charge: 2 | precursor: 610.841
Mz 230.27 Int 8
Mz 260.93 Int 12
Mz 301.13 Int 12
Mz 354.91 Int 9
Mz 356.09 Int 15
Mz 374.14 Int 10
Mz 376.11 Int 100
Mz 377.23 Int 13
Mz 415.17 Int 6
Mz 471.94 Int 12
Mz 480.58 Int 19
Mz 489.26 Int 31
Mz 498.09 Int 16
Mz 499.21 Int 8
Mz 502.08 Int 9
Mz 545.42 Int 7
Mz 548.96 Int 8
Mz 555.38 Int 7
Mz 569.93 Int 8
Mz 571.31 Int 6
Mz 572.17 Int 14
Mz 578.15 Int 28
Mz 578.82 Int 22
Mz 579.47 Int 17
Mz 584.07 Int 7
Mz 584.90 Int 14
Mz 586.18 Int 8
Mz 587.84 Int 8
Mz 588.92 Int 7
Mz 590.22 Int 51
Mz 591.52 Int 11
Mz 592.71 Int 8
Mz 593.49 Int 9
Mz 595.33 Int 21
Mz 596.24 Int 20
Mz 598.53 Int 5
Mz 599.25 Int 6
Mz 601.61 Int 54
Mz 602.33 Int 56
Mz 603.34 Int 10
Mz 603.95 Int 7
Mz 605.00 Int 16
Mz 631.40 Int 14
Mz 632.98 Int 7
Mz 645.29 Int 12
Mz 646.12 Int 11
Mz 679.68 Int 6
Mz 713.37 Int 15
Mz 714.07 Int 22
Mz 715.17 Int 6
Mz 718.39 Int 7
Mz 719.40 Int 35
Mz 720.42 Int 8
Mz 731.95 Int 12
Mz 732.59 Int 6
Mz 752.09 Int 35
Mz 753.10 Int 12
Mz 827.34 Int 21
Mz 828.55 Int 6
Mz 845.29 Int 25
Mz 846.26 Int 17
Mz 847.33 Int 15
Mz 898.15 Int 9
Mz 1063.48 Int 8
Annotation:
  376.11 y1+
  489.26 y2+
  590.22 y3+
  718.39 y4+
  480.58 y6++
  260.93 b2+
  374.14 b3+
  845.29 b7+
  415.17 y5-H2O++
  356.09 b3-H2O+
  714.07 b6-H2O+
  827.34 b7-H2O+
  601.61 p-H2O++
  377.23 y1+ 13C
  846.26 b7+ 13C
Candidate: [Acetyl]-M[Oxidation]ALEQTLK[TMT6plex]
Reliability: low, 50%
Alternative assignments: [Acetyl]-M[Oxidation]AIEQTIK[TMT6plex], low, 50%
The sequence fits with Ile and with Leu.

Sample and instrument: Species in the dataset: Homo sapiens and Mus musculus. The sample: material: hippocampus; tmt channels: Ubqln2 knockout and wild type littermates mixed; method: TMT10-plex SPS-MS3, Orbitrap Fusion; fraction: 7. Enzyme: trypsin. Note that fragmentation was by CID. Fragment m/z values are accurate only to about 0.5.